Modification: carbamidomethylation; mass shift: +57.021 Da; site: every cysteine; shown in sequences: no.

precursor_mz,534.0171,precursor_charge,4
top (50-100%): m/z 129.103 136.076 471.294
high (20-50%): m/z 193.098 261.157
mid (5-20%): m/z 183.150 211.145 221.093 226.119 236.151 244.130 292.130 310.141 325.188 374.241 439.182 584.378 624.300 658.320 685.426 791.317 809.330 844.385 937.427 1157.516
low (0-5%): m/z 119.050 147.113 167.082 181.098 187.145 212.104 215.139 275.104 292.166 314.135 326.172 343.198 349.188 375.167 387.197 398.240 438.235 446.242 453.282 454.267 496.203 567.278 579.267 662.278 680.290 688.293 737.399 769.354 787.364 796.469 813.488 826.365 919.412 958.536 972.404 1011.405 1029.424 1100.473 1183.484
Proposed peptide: GYKPPDEGPSEYQTIPLNK (confidence 0.99)
Modified residues: none; Formula: C96H145N23O32; Mass error: -1.5 ppm; Backbone bonds with an ion: 14 of 18; Source protein: COP9 signalosome complex subunit 5 (COPS5, Q92905); Species: Homo sapiens; Order taken from the database: G1-Y2, P5-D6, P9-E11
Identified fragments: {"129.103": "y(1)-H2O", "136.076": "immonium Y", "147.113": "y(1)", "183.150": "int(IP-CO)", "187.145": "int(TI-CO)", "193.098": "a(2)", "211.145": "int(IP)", "215.139": "int(TI)", "221.093": "b(2)", "236.151": "y(4) 2+", "244.130": "y(2)-NH3", "261.157": "y(2)", "292.130": "int(YQ)", "292.166": "int(YK)", "310.141": "int(PPD)", "314.135": "int(PSE)", "325.188": "int(PLN)", "343.198": "int(QTI)", "349.188": "b(3)", "374.241": "y(3)", "398.240": "y(7)-H2O 2+", "438.235": "int(KPPD)", "439.182": "int(PPDE)", "446.242": "b(4)", "453.282": "y(4)-H2O", "454.267": "y(4)-NH3", "471.294": "y(4)", "496.203": "int(PPDEG)", "579.267": "b(11) 2+", "584.378": "y(5)", "658.320": "b(6)", "685.426": "y(6)", "769.354": "b(7)-H2O", "787.364": "b(7)", "813.488": "y(7)", "844.385": "b(8)", "958.536": "y(8)-H2O", "1157.516": "b(11)"}

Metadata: Sampled organism(s): Homo sapiens. Protein cleavage by trypsin. These are HCD spectra.